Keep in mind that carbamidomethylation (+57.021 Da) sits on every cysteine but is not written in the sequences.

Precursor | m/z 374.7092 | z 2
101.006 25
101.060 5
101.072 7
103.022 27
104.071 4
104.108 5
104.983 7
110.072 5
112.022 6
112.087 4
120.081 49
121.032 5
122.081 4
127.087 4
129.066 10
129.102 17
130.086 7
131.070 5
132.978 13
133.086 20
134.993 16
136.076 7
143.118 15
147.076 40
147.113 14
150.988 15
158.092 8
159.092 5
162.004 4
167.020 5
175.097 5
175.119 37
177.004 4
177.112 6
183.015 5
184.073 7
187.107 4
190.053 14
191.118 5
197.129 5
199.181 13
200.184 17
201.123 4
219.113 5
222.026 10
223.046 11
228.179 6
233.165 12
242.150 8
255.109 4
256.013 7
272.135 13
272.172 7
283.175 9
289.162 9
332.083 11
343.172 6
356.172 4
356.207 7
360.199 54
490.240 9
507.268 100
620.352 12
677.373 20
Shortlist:
#1 AGLFANR (99%)
Chemical formula: C33H53N11O9
Monoisotopic mass: 747.4028 Da
Error: +1.4 ppm
Explained intensity: 44%
Bonds covered: 6 of 6
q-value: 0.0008
Order taken from the database: none
Matched peaks: y(1) at 175.119 | y(2) at 289.162 | y(3) at 360.199 | y(4) at 507.268 | y(5) at 620.352 | y(6) at 677.373 | b(2) at 129.066 | b(3) at 242.150 | y(1)-NH3 at 158.092 | y(2)-NH3 at 272.135 | y(3)-NH3 at 343.172 | y(4)-NH3 at 490.240 | a(2) at 101.072 | internal FA-CO at 191.118 | internal FA at 219.113 | imm(R-NH3) at 112.087 | imm(F) at 120.081

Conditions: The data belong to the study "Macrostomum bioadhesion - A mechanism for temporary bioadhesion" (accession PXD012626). Taxon: Macrostomum lignano. Experimental condition: strain: DV1. The digestion used trypsin. Fragmentation was carried out by HCD, with Q Exactive as the instrument.